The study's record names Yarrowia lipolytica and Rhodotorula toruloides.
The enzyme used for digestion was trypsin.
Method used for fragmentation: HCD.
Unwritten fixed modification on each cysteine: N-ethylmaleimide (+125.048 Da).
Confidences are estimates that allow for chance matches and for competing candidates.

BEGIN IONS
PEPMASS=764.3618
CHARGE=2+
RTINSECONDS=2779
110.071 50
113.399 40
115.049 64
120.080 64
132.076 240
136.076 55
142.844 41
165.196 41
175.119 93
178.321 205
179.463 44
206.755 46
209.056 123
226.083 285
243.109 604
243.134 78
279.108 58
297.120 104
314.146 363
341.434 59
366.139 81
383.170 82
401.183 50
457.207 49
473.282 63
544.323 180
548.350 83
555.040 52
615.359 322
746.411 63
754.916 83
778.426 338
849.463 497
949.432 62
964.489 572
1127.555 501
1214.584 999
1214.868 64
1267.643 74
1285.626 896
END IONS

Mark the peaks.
{"y1 +R": 175.12, "y4 +NAL": 473.28, "y5 +A": 544.32, "y6 +A": 615.36, "y7 +Y": 778.43, "y8 +A": 849.46, "y9 +D": 964.49, "y10 +Y": 1127.56, "y11 +S": 1214.58, "y12 +A": 1285.63, "b2 +NQ": 243.11, "b3 +A": 314.15, "b4 +S": 401.18, "b2-NH3": 226.08, "b3-NH3": 297.12, "b4-H2O": 383.17, "imm(Y)": 136.08}

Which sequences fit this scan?
* NQASYDAYAANALR, 99%

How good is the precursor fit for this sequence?
Calculated m/z: 764.3630; error: -1.5 ppm.

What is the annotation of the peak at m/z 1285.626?
The ion observed at m/z 1285.626 is y12. It represents the last 12 residues (ASYDAYAANALR), charge 1+.